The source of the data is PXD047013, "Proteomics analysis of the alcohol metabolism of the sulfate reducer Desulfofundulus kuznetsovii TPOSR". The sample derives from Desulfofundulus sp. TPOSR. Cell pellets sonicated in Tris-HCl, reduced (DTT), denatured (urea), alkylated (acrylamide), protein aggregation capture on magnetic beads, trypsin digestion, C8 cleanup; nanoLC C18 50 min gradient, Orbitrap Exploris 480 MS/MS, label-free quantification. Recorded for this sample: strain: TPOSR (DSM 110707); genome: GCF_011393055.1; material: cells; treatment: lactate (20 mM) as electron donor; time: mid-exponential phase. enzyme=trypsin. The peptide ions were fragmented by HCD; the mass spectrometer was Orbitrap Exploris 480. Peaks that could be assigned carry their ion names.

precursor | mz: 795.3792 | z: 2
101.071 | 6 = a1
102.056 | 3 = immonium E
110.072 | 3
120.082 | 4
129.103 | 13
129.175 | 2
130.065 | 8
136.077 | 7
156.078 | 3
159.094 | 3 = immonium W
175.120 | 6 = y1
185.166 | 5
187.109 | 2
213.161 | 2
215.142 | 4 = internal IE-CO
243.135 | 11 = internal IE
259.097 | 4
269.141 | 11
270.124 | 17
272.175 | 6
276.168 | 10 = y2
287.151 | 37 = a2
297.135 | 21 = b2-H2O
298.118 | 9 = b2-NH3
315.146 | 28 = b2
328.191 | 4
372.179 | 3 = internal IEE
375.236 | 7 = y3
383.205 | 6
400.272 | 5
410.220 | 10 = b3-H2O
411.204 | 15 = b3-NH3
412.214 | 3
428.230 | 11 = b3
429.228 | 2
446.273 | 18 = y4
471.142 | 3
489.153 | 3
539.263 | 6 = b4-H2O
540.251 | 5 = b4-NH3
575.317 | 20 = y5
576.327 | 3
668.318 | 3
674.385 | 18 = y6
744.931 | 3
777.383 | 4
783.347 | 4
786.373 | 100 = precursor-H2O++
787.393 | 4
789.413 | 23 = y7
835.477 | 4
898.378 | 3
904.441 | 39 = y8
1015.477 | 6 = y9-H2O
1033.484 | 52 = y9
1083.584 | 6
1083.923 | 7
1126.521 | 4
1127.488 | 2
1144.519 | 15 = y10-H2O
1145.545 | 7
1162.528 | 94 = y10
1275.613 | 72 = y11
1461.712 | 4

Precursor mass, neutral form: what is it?
1588.744 Da [(m/z − 1.00728) × 2].

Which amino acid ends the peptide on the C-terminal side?
It is arginine (R).

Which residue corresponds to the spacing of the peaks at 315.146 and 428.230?
Difference 113.084, in line with leucine or isoleucine (L/I) (residue mass 113.084).

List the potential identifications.
  QWIEEDDVEAVTR - 0.99